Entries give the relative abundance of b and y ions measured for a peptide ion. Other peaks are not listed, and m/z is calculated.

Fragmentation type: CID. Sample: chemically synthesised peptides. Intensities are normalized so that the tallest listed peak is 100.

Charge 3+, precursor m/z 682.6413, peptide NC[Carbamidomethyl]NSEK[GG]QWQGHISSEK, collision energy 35
    225.613 / 1 <y4^2>
    275.081 / 14 <b2>
    276.155 / 3 <y2>
    282.155 / 1 <y5^2>
    350.685 / 3 <y6^2>
    363.187 / 5 <y3>
    379.196 / 5 <y7^2>
    389.124 / 4 <b3>
    443.225 / 9 <y8^2>
    450.219 / 10 <y4>
    476.156 / 5 <b4>
    488.201 / 5 <b7^2>
    536.265 / 26 <y9^2>
    563.304 / 8 <y5>
    581.241 / 8 <b8^2>
    600.294 / 15 <y10^2>
    605.198 / 13 <b5>
    645.270 / 75 <b9^2>
    673.781 / 81 <b10^2>
    700.362 / 5 <y6>
    721.363 / 27 <y11^2>
    742.310 / 5 <b11^2>
    757.384 / 26 <y7>
    785.884 / 14 <y12^2>
    798.852 / 2 <b12^2>
    829.400 / 42 <y13^2>
    842.368 / 6 <b13^2>
    847.336 / 6 <b6>
    885.442 / 13 <y8>
    886.422 / 100 <y14^2>
    950.406 / 13 <b15^2>
    966.437 / 10 <y15^2>
    975.395 / 7 <b7>
    1071.522 / 6 <y9>
    1161.474 / 2 <b8>
    1199.580 / 2 <y10>

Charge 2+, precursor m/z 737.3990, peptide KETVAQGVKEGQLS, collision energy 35
    219.134 / 1 <y2>
    258.145 / 18 <b2>
    357.693 / 5 <b7^2>
    359.193 / 5 <b3>
    404.214 / 2 <y4>
    409.224 / 2 <y8^2>
    458.261 / 18 <b4>
    471.274 / 1 <b9^2>
    529.298 / 21 <b5>
    533.257 / 6 <y5>
    535.796 / 3 <b10^2>
    564.306 / 4 <b11^2>
    608.830 / 1 <y12^2>
    628.336 / 32 <b12^2>
    657.357 / 37 <b6>
    661.352 / 67 <y6>
    673.352 / 4 <y13^2>
    684.878 / 100 <b13^2>
    714.378 / 11 <b7>
    760.420 / 12 <y7>
    813.446 / 92 <b8>
    817.441 / 67 <y8>
    941.541 / 25 <b9>
    945.500 / 14 <y9>
    1016.537 / 61 <y10>
    1070.584 / 13 <b10>
    1115.605 / 12 <y11>
    1127.605 / 9 <b11>
    1216.653 / 26 <y12>
    1255.664 / 6 <b12>
    1345.696 / 16 <y13>

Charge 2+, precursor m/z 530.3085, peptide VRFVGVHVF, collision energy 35
    166.086 / 1 <y1>
    265.155 / 4 <y2>
    398.235 / 100 <b7^2>
    402.214 / 5 <y3>
    403.245 / 1 <b3>
    447.769 / 65 <b8^2>
    502.314 / 3 <b4>
    558.303 / 1 <y5>
    658.404 / 18 <b6>
    795.462 / 13 <b7>

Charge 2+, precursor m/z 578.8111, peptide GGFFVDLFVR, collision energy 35
    175.119 / 7 <y1>
    262.119 / 11 <b3>
    274.187 / 21 <y2>
    374.721 / 2 <y6^2>
    409.187 / 26 <b4>
    421.256 / 39 <y3>
    448.255 / 13 <y7^2>
    508.255 / 60 <b5>
    521.790 / 30 <y8^2>
    534.340 / 25 <y4>
    550.300 / 22 <y9^2>
    623.282 / 14 <b6>
    649.367 / 100 <y5>
    736.366 / 44 <b7>
    748.435 / 66 <y6>
    883.435 / 17 <b8>
    895.504 / 38 <y7>
    982.503 / 15 <b9>

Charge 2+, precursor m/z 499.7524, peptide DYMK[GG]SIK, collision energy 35
    147.113 / 5 <y1>
    260.197 / 5 <y2>
    279.098 / 38 <b2>
    347.229 / 30 <y3>
    360.707 / 18 <y5^2>
    410.138 / 8 <b3>
    442.239 / 39 <y6^2>
    589.367 / 59 <y4>
    652.276 / 13 <b4>
    720.407 / 100 <y5>
    739.308 / 5 <b5>
    852.392 / 17 <b6>

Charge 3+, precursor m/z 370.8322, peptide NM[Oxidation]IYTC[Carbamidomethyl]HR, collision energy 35
    175.119 / 5 <y1>
    236.608 / 5 <y3^2>
    262.086 / 35 <b2>
    287.132 / 14 <y4^2>
    312.178 / 7 <y2>
    425.205 / 100 <y6^2>
    472.209 / 21 <y3>
    498.723 / 30 <y7^2>
    538.233 / 2 <b4>
    573.256 / 12 <y4>

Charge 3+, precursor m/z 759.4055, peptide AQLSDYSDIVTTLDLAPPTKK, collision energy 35
    313.187 / 3 <b3>
    570.361 / 2 <y5>
    799.954 / 6 <y15^2>
    881.485 / 4 <y16^2>
    938.999 / 12 <y17^2>
    982.593 / 64 <y9>
    1039.057 / 100 <y19^2>

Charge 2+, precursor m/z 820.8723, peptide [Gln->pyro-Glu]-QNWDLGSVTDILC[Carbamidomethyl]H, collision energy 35
    316.107 / 9 <y2>
    412.162 / 7 <b3>
    429.191 / 37 <y3>
    472.729 / 1 <y8^2>
    527.188 / 48 <b4>
    542.276 / 11 <y4>
    615.295 / 1 <y11^2>
    640.273 / 41 <b5>
    657.302 / 33 <y5>
    697.294 / 29 <b6>
    708.335 / 6 <y12^2>
    758.350 / 81 <y6>
    784.326 / 15 <b7>
    857.419 / 28 <y7>
    883.394 / 12 <b8>
    944.451 / 26 <y8>
    984.442 / 26 <b9>
    1001.472 / 100 <y9>
    1099.469 / 7 <b10>
    1114.556 / 13 <y10>
    1212.553 / 37 <b11>
    1229.583 / 7 <y11>
    1325.637 / 16 <b12>
    1485.668 / 2 <b13>

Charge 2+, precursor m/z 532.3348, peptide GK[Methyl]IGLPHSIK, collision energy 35
    200.139 / 26 <b2>
    242.168 / 3 <b5^2>
    260.197 / 13 <y2>
    290.694 / 9 <b6^2>
    291.174 / 2 <y5^2>
    313.223 / 24 <b3>
    347.229 / 28 <y3>
    347.716 / 5 <y6^2>
    359.224 / 48 <b7^2>
    370.245 / 18 <b4>
    376.227 / 6 <y7^2>
    402.740 / 75 <b8^2>
    459.282 / 65 <b9^2>
    483.329 / 100 <b5>
    484.288 / 25 <y4>
    503.824 / 26 <y9^2>
    580.382 / 7 <b6>
    581.341 / 80 <y5>
    694.425 / 5 <y6>
    717.441 / 40 <b7>
    751.446 / 80 <y7>
    804.473 / 37 <b8>
    864.530 / 77 <y8>
    917.557 / 51 <b9>

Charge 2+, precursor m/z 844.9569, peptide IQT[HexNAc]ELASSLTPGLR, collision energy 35
    442.277 / 90 <y4>
    543.325 / 49 <y5>
    656.409 / 21 <y6>
    743.441 / 100 <y7>
    788.404 / 1 <b5>
    830.473 / 22 <y8>
    901.510 / 19 <y9>
    1014.594 / 5 <y10>
    1143.637 / 3 <y11>
    1146.589 / 1 <b9>
    1247.637 / 9 <b10>
    1447.764 / 3 <y12>
    1514.795 / 1 <b13>

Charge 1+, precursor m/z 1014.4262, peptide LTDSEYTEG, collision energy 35
    469.193 / 2 <y4>
    546.241 / 9 <b5>
    598.235 / 2 <y5>
    685.268 / 2 <y6>
    709.304 / 29 <b6>
    800.294 / 3 <y7>
    810.352 / 27 <b7>
    939.394 / 100 <b8>

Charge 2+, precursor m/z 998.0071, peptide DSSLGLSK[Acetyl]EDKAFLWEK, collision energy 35
    460.204 / 3 <b5>
    462.235 / 30 <y3>
    480.238 / 1 <b9^2>
    518.777 / 1 <y8^2>
    537.751 / 3 <b10^2>
    573.288 / 5 <b6>
    575.319 / 23 <y4>
    637.317 / 3 <b12^2>
    660.320 / 1 <b7>
    668.351 / 1 <y10^2>
    710.851 / 4 <b13^2>
    711.867 / 13 <y11^2>
    722.387 / 16 <y5>
    767.393 / 3 <b14^2>
    768.409 / 12 <y12^2>
    793.424 / 19 <y6>
    796.920 / 29 <y13^2>
    830.425 / 4 <b8>
    853.462 / 14 <y14^2>
    860.433 / 6 <b15^2>
    896.978 / 18 <y15^2>
    921.519 / 39 <y7>
    924.954 / 14 <b16^2>
    940.494 / 100 <y16^2>
    959.468 / 6 <b9>
    1036.546 / 22 <y8>
    1074.495 / 12 <b10>
    1165.589 / 29 <y9>
    1202.590 / 2 <b11>
    1273.627 / 17 <b12>
    1335.694 / 21 <y10>
    1420.695 / 27 <b13>
    1422.726 / 50 <y11>
    1533.780 / 34 <b14>
    1535.810 / 7 <y12>
    1592.832 / 19 <y13>
    1705.916 / 1 <y14>
    1719.859 / 15 <b15>
    1848.901 / 7 <b16>

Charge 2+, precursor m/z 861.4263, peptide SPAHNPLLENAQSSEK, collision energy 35
    363.187 / 2 <y3>
    393.188 / 7 <b4>
    450.219 / 6 <y4>
    507.231 / 24 <b5>
    559.788 / 1 <y10^2>
    572.791 / 2 <b11^2>
    578.278 / 3 <y5>
    604.284 / 1 <b6>
    649.315 / 4 <y6>
    665.336 / 1 <y12^2>
    717.368 / 6 <b7>
    733.865 / 52 <y13^2>
    763.358 / 17 <y7>
    769.384 / 20 <y14^2>
    788.374 / 2 <b15^2>
    817.910 / 7 <y15^2>
    830.452 / 13 <b8>
    892.401 / 16 <y8>
    959.495 / 12 <b9>
    1005.485 / 11 <y9>
    1073.537 / 3 <b10>
    1118.569 / 4 <y10>
    1144.575 / 5 <b11>
    1215.622 / 100 <y11>
    1272.633 / 7 <b12>
    1329.664 / 34 <y12>
    1359.665 / 3 <b13>
    1446.697 / 1 <b14>
    1466.723 / 4 <y13>
    1575.740 / 2 <b15>

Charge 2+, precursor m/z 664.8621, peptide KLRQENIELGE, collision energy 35
    205.082 / 4 <y2>
    318.166 / 6 <y3>
    385.219 / 3 <b6^2>
    398.287 / 4 <b3>
    441.761 / 15 <b7^2>
    447.209 / 4 <y4>
    506.283 / 50 <b8^2>
    526.346 / 8 <b4>
    544.273 / 2 <y9^2>
    560.293 / 3 <y5>
    562.825 / 100 <b9^2>
    591.336 / 25 <b10^2>
    600.815 / 5 <y10^2>
    655.389 / 11 <b5>
    674.336 / 1 <y6>
    769.432 / 10 <b6>
    882.516 / 32 <b7>
    931.437 / 1 <y8>
    1011.558 / 37 <b8>
    1087.538 / 5 <y9>
    1124.642 / 4 <b9>
    1181.664 / 1 <b10>
    1200.622 / 6 <y10>